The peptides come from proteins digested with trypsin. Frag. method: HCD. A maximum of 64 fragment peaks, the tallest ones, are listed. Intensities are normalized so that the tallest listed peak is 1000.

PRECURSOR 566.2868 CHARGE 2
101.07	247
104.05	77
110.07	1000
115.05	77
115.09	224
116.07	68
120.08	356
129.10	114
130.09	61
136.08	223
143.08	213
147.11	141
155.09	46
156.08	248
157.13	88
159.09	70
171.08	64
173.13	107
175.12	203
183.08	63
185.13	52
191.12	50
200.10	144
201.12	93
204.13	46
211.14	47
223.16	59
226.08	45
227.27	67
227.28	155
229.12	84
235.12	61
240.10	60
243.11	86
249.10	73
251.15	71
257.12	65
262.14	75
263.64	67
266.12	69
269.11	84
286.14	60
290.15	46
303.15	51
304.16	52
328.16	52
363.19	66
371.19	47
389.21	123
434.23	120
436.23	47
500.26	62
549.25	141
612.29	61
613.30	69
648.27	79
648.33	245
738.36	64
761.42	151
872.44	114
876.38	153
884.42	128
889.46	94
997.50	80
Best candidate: [Carbamyl]-AQQIVDATDK (highly likely, 85%)
Formula: C46H78N14O19
Theoretical neutral mass: 1130.5568 Da
Precursor mass error: +2.0 ppm
Explained intensity: 22%
Backbone bonds with an ion: 7 of 9
Measured neutral mass: 1130.559 Da
Order not fixed by the main ion series: Q3-V5
Labelled peaks: Q immonium at 101.07, b_1 at 115.05, y_1-H2O at 129.10, y_1-NH3 at 130.09, y_1 at 147.11, b_2-NH3 at 226.08, b_2 at 243.11, y_2 at 262.14, y_5-H2O++ at 266.12, internal VDA at 286.14, y_3 at 363.19, y_4 at 434.23, y_8-H2O++ at 436.23, y_9-H2O++ at 500.26, y_5 at 549.25, y_8-NH3 at 872.44, y_8 at 889.46